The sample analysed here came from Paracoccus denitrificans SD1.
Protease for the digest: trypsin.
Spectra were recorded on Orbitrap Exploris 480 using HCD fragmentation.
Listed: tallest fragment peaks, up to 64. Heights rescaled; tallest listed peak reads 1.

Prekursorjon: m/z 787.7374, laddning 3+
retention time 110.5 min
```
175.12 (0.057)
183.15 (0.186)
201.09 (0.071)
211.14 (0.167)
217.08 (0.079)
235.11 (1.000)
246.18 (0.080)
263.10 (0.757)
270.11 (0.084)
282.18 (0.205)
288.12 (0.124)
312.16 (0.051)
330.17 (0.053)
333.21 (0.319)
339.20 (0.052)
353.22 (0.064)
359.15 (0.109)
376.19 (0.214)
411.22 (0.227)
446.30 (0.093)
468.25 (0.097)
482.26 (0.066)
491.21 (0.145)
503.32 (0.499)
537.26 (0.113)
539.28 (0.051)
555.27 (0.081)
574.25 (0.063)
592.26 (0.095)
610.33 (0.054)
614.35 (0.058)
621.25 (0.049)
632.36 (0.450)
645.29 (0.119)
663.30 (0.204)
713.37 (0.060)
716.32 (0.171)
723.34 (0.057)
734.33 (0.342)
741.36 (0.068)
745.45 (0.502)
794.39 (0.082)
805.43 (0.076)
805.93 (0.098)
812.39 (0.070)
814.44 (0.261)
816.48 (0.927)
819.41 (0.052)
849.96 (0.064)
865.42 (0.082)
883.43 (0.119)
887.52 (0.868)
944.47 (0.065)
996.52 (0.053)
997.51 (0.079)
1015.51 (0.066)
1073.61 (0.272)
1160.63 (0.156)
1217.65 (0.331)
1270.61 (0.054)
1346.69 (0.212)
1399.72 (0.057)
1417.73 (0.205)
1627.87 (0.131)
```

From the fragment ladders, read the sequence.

The neutral mass calculated from the precursor m/z 787.7374 and charge 3+ is 2360.190 Da.

y ladder, read from the C-terminal end, beginning with water plus a proton (19.018):
y2 246.18: +227.16 = possibly K + V (order not shown)
y3 333.21: +87.03 = S
y4 446.30: +113.09 = L/I
y5 503.32: +57.02 = G
y6 632.36: +129.04 = E
y7 745.45: +113.09 = L/I
y8 816.48: +71.03 = A
y9 887.52: +71.04 = A
y10 1073.61: +186.09 = W
y11 1160.63: +87.02 = S
y12 1217.65: +57.02 = G
y13 1346.69: +129.04 = E
y14 1417.73: +71.04 = A
y16 1627.87: +210.14 = possibly L/I + P (order not shown)
Last y -> MH+ (whole peptide): 733.33 = residues left unassigned

In the b series, reading runs from the N-terminus and begins at a proton (1.007):
b2 263.10: +262.09 = possibly D + F, or M + M (order not shown)
b3 376.19: +113.09 = L/I
b4 491.21: +115.02 = D
b5 592.26: +101.05 = T
b6 663.30: +71.04 = A
b7 734.33: +71.03 = A
b9 944.47: +210.14 = possibly L/I + P (order not shown)
b10 1015.51: +71.04 = A

Reading, N- to C-terminus: <262.09>LDTAA<210.14>AEGSWAALEGLS<227.16> (unresolved stretches are given as masses). L = Leu or Ile.

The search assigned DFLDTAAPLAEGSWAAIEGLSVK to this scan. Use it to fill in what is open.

262.09: DF, 262.095 by calculation
210.14: PL, 210.137 by calculation
227.16: VK, 227.163 by calculation
Peptide mass: 2360.190 Da (calculated).

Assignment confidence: 0.99
What each peak is: internal-PL-CO (183.15), internal-AE (201.09), internal-PL (211.14), internal-DT (217.08), a2 (235.11), y2 (246.18), b2 (263.10), internal-DTA-H2O (270.11), internal-APL (282.18), internal-DTA (288.12), internal-LDT-H2O (312.16), internal-LDT (330.17), y3 (333.21), internal-AAPL (353.22), internal-DTAA (359.15), b3 (376.19), internal-PLAE (411.22), y4 (446.30), internal-PLAEG (468.25), b4 (491.21), y5 (503.32), internal-PLAEGS (555.27), b5-H2O (574.25), b5 (592.26), y6-H2O (614.35), y6 (632.36), b6-H2O (645.29), b6 (663.30), b7-H2O (716.32), b7 (734.33), y7 (745.45), y16-H2O++ (805.43), y16-NH3++ (805.93), y16++ (814.44), y8 (816.48), y17++ (849.96), y9 (887.52), b9 (944.47), b10 (1015.51), y10 (1073.61), y11 (1160.63), y12 (1217.65), b13-H2O (1270.61), y13 (1346.69), y14-H2O (1399.72), y14 (1417.73), y16 (1627.87)